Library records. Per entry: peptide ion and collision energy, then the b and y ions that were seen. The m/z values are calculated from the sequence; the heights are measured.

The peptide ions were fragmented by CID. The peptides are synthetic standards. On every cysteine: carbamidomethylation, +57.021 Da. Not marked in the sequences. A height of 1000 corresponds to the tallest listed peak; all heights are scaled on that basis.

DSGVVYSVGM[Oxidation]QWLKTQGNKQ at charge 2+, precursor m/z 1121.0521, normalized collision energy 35
1063.5386[1000](y19^2+)  1434.7158[684](y12)  803.4370[474](y7)  675.3420[316](y6)  892.4434[316](y15^2+)  941.9777[316](y16^2+)
1102.6003[316](y9)  1620.8163[316](y14)  916.5211[263](y8)  810.9117[211](y14^2+)  1438.6671[211](b13)  1533.7842[158](y13)
1783.8796[158](y15)  1795.8684[158](b16)  446.2358[105](y4)  1020.0226[105](y18^2+)  1048.0175[105](b19^2+)  1230.6589[105](y10)
1325.5830[105](b12)  1667.8098[105](b15)  359.1561[53](b4)  458.2245[53](b5)  621.2878[53](b6)  1011.4452[53](b10)
1377.6943[53](y11)

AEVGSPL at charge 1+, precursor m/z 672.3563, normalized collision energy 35
444.2089[1000](b5)  472.2766[350](y5)  541.2617[290](b6)  229.1547[260](y2)  601.3192[120](y6)  373.2082[90](y4)
300.1554[60](b3)  316.1867[60](y3)  201.0870[10](b2)

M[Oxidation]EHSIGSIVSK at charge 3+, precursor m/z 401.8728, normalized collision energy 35
590.3508[1000](y6)  333.2133[688](y3)  446.2973[219](y4)  307.6338[188](b5^2+)  533.3293[188](y5)  234.1448[125](y2)
267.1683[125](y5^2+)  295.6790[125](y6^2+)  528.7878[125](y10^2+)  223.6523[94](y4^2+)  414.1442[94](b3)  464.2665[94](y9^2+)
614.2603[94](b5)  758.3138[94](b7)  336.1445[62](b6^2+)  379.6605[62](b7^2+)  436.2025[62](b8^2+)  501.1762[62](b4)
671.2817[62](b6)  352.2211[31](y7^2+)

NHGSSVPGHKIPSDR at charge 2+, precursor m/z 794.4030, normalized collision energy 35
1006.5428[1000](y9)  474.2307[540](y4)  582.2631[320](b6)  668.8521[180](y13^2+)  1413.6870[180](b14)  587.3148[170](y5)
1114.5752[150](b11)  737.3815[130](y14^2+)  1336.6968[130](y13)  715.4097[100](y6)  1001.4911[100](b10)  873.3962[80](b9)
1105.6113[80](y10)  1279.6753[70](y12)  252.1091[50](b2)  1192.6433[50](y11)  396.1626[40](b4)  852.4686[40](y7)
909.4901[40](y8)  483.1946[30](b5)  736.3373[30](b8)  290.1459[20](y2)  309.1306[20](b3)  503.7751[20](y9^2+)
679.3158[20](b7)  557.7913[10](b11^2+)

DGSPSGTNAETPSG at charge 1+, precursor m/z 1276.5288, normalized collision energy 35
1017.4120[1000](b11)  916.3643[140](b10)  787.3217[60](b9)  1201.4967[60](b13)  1104.4803[50](y12)  833.3635[30](y9)
675.2944[20](y7)  716.2845[20](b8)  920.3956[20](y10)  1114.4647[20](b12)  1161.5018[20](y13)

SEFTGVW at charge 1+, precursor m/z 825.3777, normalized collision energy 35
621.2878[1000](b6)  609.3031[100](y5)  462.2347[60](y4)  522.2195[60](b5)  465.1980[40](b4)  364.1503[30](b3)

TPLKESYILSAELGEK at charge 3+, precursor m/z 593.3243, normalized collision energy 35
733.3727[1000](y7)  523.3000[630](b9^2+)  466.7580[470](b8^2+)  733.8905[450](y13^2+)  846.4567[450](y8)  566.8160[430](b10^2+)
646.3406[390](y6)  932.5088[370](b8)  423.7320[350](y8^2+)  575.3035[350](y5)  816.4300[170](b15^2+)  723.3979[150](b13^2+)
819.4247[150](b7)  751.9087[120](b14^2+)  333.1768[110](y3)  666.8559[90](b12^2+)  367.1900[80](y7^2+)  446.2609[80](y4)
480.2740[80](y9^2+)  1045.5928[60](b9)  410.2160[50](b7^2+)  790.4325[50](y14^2+)  440.2867[40](b4)  276.1554[30](y2)
569.3293[30](b5)  602.3346[30](b11^2+)  959.5408[30](y9)  312.1918[20](b3)  561.8057[20](y10^2+)  656.3614[20](b6)
323.6740[10](y6^2+)  605.3217[10](y11^2+)  669.8430[10](y12^2+)  838.9589[10](y15^2+)

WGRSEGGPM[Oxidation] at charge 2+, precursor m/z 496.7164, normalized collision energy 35
263.1060[1000](y2)  730.3267[729](b7)  166.0532[458](y1)  320.1275[417](y3)  377.1489[417](y4)  414.1934[354](b8^2+)
616.2838[312](b5)  673.3052[292](b6)  400.2092[208](b3)  806.3461[146](y8)  827.3795[125](b8)  749.3246[62](y7)
593.2236[42](y6)

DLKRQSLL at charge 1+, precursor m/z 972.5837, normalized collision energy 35
857.5567[1000](y7)  841.4890[130](b7)  744.4727[80](y6)  616.3777[70](y5)  513.3143[40](b4)  641.3729[20](b5)
728.4050[20](b6)

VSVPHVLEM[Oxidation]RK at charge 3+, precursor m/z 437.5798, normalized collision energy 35
606.3319[1000](y10^2+)  562.8159[810](y9^2+)  513.2817[770](y8^2+)  431.2451[100](b8^2+)  187.1077[70](b2)  464.7553[40](y7^2+)
225.6283[20](y3^2+)  504.7628[20](b9^2+)  310.1818[10](b6^2+)  396.2258[10](y6^2+)

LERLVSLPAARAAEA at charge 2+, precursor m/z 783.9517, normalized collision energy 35
739.4279[1000](b14^2+)  662.8884[890](y13^2+)  756.3999[510](y8)  956.5160[300](y10)  603.8695[270](b11^2+)  1168.6685[250](y12)
811.5036[200](b7)  1055.5844[190](y11)  674.9066[130](b13^2+)  399.2350[110](b3)  869.4839[110](y9)  611.3875[100](b5)
727.4097[70](y14^2+)  1050.6306[70](b10)  979.5935[60](b9)  639.3881[50](b12^2+)  698.4196[50](b6)  512.3191[40](b4)
517.2729[40](y5)  584.8379[30](y12^2+)  588.3100[30](y6)  659.3471[30](y7)  243.1339[20](b2)  525.8190[20](b10^2+)
908.5564[20](b8)

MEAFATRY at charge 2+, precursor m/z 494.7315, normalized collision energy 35
728.3726[1000](y6)  261.0904[530](b2)  510.2671[430](y4)  657.3355[400](y5)  332.1275[330](b3)  404.1945[280](b7^2+)
807.3818[200](b7)  439.2299[190](y3)  479.1959[140](b4)  857.4152[100](y7)  182.0812[90](y1)  338.1823[60](y2)
550.2330[60](b5)  329.1714[20](y5^2+)  364.6899[20](y6^2+)  429.2112[20](y7^2+)  651.2807[20](b6)